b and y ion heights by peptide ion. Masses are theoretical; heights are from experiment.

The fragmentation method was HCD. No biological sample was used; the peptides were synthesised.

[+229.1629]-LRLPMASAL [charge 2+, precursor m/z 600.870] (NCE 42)
> m/z:132.102, relInt:886, label:y_1
> m/z:203.139, relInt:568, label:y_2
> m/z:290.171, relInt:68, label:y_3
> m/z:343.254, relInt:614, label:b_1
> m/z:355.250, relInt:295, label:b_4++
> m/z:420.770, relInt:614, label:b_5++
> m/z:456.289, relInt:659, label:b_6++
> m/z:499.355, relInt:364, label:b_2
> m/z:499.805, relInt:1000, label:b_7++
> m/z:535.323, relInt:295, label:b_8++
> m/z:589.301, relInt:205, label:y_6
> m/z:709.492, relInt:68, label:b_4
> m/z:840.533, relInt:250, label:b_5
> m/z:858.487, relInt:182, label:y_8
> m/z:911.570, relInt:205, label:b_6
> m/z:998.602, relInt:159, label:b_7
> m/z:1069.639, relInt:68, label:b_8

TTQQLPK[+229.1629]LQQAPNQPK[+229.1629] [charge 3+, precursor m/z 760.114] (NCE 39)
> m/z:203.103, relInt:50, label:b_2
> m/z:237.168, relInt:30, label:y_2++
> m/z:331.161, relInt:40, label:b_3
> m/z:376.276, relInt:180, label:y_1
> m/z:406.745, relInt:50, label:y_5++
> m/z:442.264, relInt:20, label:y_6++
> m/z:459.220, relInt:120, label:b_4
> m/z:473.328, relInt:1000, label:y_2
> m/z:572.304, relInt:50, label:b_5
> m/z:601.387, relInt:70, label:y_3
> m/z:698.411, relInt:20, label:b_10++
> m/z:715.430, relInt:70, label:y_4
> m/z:805.493, relInt:20, label:y_10++
> m/z:812.483, relInt:500, label:y_5
> m/z:854.020, relInt:310, label:y_11++
> m/z:883.520, relInt:90, label:y_6
> m/z:910.562, relInt:60, label:y_12++
> m/z:1011.578, relInt:20, label:y_7
> m/z:1026.615, relInt:40, label:b_7
> m/z:1139.699, relInt:20, label:b_8
> m/z:1267.757, relInt:20, label:b_9
> m/z:1395.816, relInt:10, label:b_10
> m/z:1466.853, relInt:10, label:b_11

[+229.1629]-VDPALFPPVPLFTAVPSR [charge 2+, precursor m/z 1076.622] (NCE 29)
> m/z:175.119, relInt:20, label:y_1
> m/z:329.239, relInt:140, label:b_1
> m/z:359.204, relInt:80, label:y_3
> m/z:444.266, relInt:1000, label:b_2
> m/z:458.272, relInt:10, label:y_4
> m/z:529.309, relInt:10, label:y_5
> m/z:541.318, relInt:20, label:b_3
> m/z:612.355, relInt:120, label:b_4
> m/z:630.357, relInt:20, label:y_6
> m/z:640.872, relInt:70, label:y_12++
> m/z:725.440, relInt:330, label:b_5
> m/z:777.425, relInt:10, label:y_7
> m/z:872.508, relInt:570, label:b_6
> m/z:969.561, relInt:20, label:b_7
> m/z:987.562, relInt:80, label:y_9
> m/z:1165.682, relInt:80, label:b_9
> m/z:1183.683, relInt:80, label:y_11
> m/z:1262.735, relInt:10, label:b_10
> m/z:1280.736, relInt:870, label:y_12
> m/z:1427.805, relInt:270, label:y_13
> m/z:1540.889, relInt:70, label:y_14
> m/z:1611.926, relInt:20, label:y_15
> m/z:1694.972, relInt:10, label:b_14
> m/z:1708.979, relInt:680, label:y_16
> m/z:1794.040, relInt:30, label:b_15
> m/z:1824.005, relInt:90, label:y_17

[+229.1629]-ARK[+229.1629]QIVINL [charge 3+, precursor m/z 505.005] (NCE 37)
> m/z:132.102, relInt:220, label:y_1
> m/z:246.145, relInt:180, label:y_2
> m/z:407.787, relInt:90, label:b_3++
> m/z:471.816, relInt:120, label:b_4++
> m/z:528.358, relInt:500, label:b_5++
> m/z:528.853, relInt:200, label:y_7++
> m/z:577.892, relInt:1000, label:b_6++
> m/z:634.434, relInt:330, label:b_7++
> m/z:691.456, relInt:470, label:b_8++

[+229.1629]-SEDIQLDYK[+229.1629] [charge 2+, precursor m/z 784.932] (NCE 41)
> m/z:317.202, relInt:130, label:b_1
> m/z:376.276, relInt:520, label:y_1
> m/z:384.229, relInt:20, label:y_4++
> m/z:446.245, relInt:140, label:b_2
> m/z:539.339, relInt:430, label:y_2
> m/z:561.272, relInt:1000, label:b_3
> m/z:654.366, relInt:100, label:y_3
> m/z:674.356, relInt:180, label:b_4
> m/z:767.450, relInt:70, label:y_4
> m/z:802.414, relInt:220, label:b_5
> m/z:895.509, relInt:40, label:y_5
> m/z:915.498, relInt:40, label:b_6
> m/z:1008.593, relInt:30, label:y_6
> m/z:1030.525, relInt:150, label:b_7

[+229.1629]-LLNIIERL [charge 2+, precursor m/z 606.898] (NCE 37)
> m/z:132.102, relInt:70, label:y_1
> m/z:288.203, relInt:440, label:y_2
> m/z:343.254, relInt:670, label:b_1
> m/z:417.246, relInt:60, label:y_3
> m/z:456.338, relInt:290, label:b_2
> m/z:530.330, relInt:120, label:y_4
> m/z:541.350, relInt:290, label:b_7++
> m/z:570.381, relInt:970, label:b_3
> m/z:643.414, relInt:120, label:y_5
> m/z:683.465, relInt:1000, label:b_4
> m/z:757.457, relInt:340, label:y_6
> m/z:796.549, relInt:410, label:b_5
> m/z:870.541, relInt:570, label:y_7
> m/z:925.592, relInt:320, label:b_6

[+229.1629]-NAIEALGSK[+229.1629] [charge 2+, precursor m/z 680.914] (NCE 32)
> m/z:344.213, relInt:650, label:b_1
> m/z:376.276, relInt:330, label:y_1
> m/z:415.250, relInt:980, label:b_2
> m/z:463.308, relInt:250, label:y_2
> m/z:520.329, relInt:1000, label:y_3
> m/z:528.334, relInt:810, label:b_3
> m/z:633.413, relInt:550, label:y_4
> m/z:657.377, relInt:880, label:b_4
> m/z:704.450, relInt:830, label:y_5
> m/z:728.414, relInt:740, label:b_5
> m/z:833.493, relInt:940, label:y_6
> m/z:841.498, relInt:580, label:b_6
> m/z:898.520, relInt:200, label:b_7
> m/z:946.577, relInt:480, label:y_7
> m/z:985.552, relInt:130, label:b_8
> m/z:1017.614, relInt:370, label:y_8

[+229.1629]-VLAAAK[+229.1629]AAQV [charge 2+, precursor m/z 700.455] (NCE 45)
> m/z:246.145, relInt:10, label:y_2
> m/z:329.239, relInt:1000, label:b_1
> m/z:442.323, relInt:540, label:b_2
> m/z:506.850, relInt:200, label:b_6++
> m/z:513.360, relInt:460, label:b_3
> m/z:542.368, relInt:110, label:b_7++
> m/z:577.887, relInt:60, label:b_8++
> m/z:584.397, relInt:390, label:b_4
> m/z:641.916, relInt:10, label:b_9++
> m/z:655.434, relInt:200, label:b_5
> m/z:745.477, relInt:70, label:y_5
> m/z:816.514, relInt:50, label:y_6
> m/z:887.551, relInt:40, label:y_7
> m/z:958.588, relInt:50, label:y_8
> m/z:1071.672, relInt:50, label:y_9

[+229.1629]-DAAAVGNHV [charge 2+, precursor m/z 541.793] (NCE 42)
> m/z:255.145, relInt:340, label:y_2
> m/z:345.197, relInt:220, label:b_1
> m/z:369.188, relInt:20, label:y_3
> m/z:416.234, relInt:230, label:b_2
> m/z:426.210, relInt:40, label:y_4
> m/z:483.254, relInt:30, label:b_8++
> m/z:487.271, relInt:570, label:b_3
> m/z:525.278, relInt:10, label:y_5
> m/z:558.308, relInt:1000, label:b_4
> m/z:657.377, relInt:340, label:b_5
> m/z:714.398, relInt:410, label:b_6
> m/z:828.441, relInt:340, label:b_7

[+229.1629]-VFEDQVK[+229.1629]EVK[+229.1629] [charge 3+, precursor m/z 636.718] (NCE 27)
> m/z:329.239, relInt:160, label:b_1
> m/z:376.276, relInt:120, label:y_1
> m/z:475.344, relInt:80, label:y_2
> m/z:481.326, relInt:80, label:y_4++
> m/z:530.860, relInt:40, label:y_5++
> m/z:594.889, relInt:1000, label:y_6++
> m/z:604.387, relInt:110, label:y_3
> m/z:605.350, relInt:70, label:b_3
> m/z:652.403, relInt:160, label:y_7++
> m/z:652.884, relInt:170, label:b_7++
> m/z:716.924, relInt:40, label:y_8++
> m/z:717.406, relInt:130, label:b_8++
> m/z:720.377, relInt:390, label:b_4
> m/z:766.940, relInt:80, label:b_9++
> m/z:790.458, relInt:270, label:y_9++
> m/z:848.435, relInt:40, label:b_5